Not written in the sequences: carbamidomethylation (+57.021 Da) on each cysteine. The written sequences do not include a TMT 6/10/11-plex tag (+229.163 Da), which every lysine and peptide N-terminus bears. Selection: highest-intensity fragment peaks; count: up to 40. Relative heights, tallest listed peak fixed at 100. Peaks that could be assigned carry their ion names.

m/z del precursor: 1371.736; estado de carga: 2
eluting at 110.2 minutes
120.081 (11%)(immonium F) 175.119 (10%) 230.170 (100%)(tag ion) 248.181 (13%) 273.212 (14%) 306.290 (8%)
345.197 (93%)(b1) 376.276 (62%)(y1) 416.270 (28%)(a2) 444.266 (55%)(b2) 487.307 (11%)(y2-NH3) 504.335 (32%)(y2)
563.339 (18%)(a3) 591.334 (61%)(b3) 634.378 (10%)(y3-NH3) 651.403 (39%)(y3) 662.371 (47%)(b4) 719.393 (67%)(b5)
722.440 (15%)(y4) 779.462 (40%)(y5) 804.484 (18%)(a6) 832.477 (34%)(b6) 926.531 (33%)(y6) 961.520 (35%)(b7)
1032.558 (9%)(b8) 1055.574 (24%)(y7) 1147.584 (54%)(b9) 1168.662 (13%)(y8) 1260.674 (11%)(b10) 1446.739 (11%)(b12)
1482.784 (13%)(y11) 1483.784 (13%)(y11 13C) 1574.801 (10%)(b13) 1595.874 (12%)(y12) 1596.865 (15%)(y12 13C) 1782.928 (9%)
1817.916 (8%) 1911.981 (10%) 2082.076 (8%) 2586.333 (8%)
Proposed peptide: DVFAGIEADLGEQIEFGAFQK (confidence 0.90)
Modified residues: only the fixed ones | Elemental formula: C120[13C]8H194N26[15N]2O38 | Intensity explained: 92% | Bonds covered: 19 of 20 | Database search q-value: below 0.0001 | Source protein: Photosystem II CP47 reaction center protein (psbB, P31094) | Neutral mass: 2741.457 Da | Residues the ladder does not order: G11-E12

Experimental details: The specimen is from Synechococcus elongatus PCC 7942 = FACHB-805. Conditions of this sample: strain: PCC 7942; method: TMT labelling, nanoLC-MS/MS Q Exactive HF-X, HCD DDA; mixed conditions: uninduced, 2 h induced, 4 h induced degron system (3 replicates each). Enzymatic digestion was performed using trypsin.